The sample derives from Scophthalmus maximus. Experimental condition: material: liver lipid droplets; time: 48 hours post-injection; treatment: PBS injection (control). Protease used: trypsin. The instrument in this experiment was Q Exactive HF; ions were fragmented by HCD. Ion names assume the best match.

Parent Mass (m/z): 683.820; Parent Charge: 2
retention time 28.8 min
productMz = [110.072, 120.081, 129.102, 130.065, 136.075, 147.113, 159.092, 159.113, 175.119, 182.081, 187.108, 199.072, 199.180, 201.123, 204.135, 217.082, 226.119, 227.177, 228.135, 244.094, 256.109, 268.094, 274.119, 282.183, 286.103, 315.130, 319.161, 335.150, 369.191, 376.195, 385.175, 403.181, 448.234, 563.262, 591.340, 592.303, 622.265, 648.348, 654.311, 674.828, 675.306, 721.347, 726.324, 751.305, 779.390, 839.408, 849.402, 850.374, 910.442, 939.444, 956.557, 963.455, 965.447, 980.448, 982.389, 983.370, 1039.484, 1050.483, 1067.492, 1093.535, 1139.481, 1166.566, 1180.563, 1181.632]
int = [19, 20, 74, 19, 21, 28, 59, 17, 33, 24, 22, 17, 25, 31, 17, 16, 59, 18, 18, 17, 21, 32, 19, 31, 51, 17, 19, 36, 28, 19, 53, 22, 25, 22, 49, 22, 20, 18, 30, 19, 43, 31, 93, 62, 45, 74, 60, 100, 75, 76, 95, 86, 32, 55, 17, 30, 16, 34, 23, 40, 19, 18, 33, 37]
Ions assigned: 175.12 -> y1; 592.30 -> y5; 721.35 -> y6; 849.40 -> y7; 980.45 -> y8; 1093.54 -> y9; 1180.56 -> y10; 274.12 -> b2; 256.11 -> b2-H2O; 369.19 -> b3-H2O; 675.31 -> prec-NH3²⁺; 159.09 -> W immonium
What it could be:
* WSLMQEQTTSR	90%
Calculated mass: 1365.6347 Da | Share of listed intensity explained: 19% | Bond coverage: 7 of 10 | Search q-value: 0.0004 | Neutral mass: 1365.625 Da | Order not shown by the fragments: Q7-S10
Probable second peptide in the scan: DTSVIVEMDNSR, 2+, precursor 683.32. Ions: 217.08 -> b2; 376.20 -> y3; 403.18 -> b4; 622.27 -> y5; 751.31 -> y6; 850.37 -> y7; 963.46 -> y8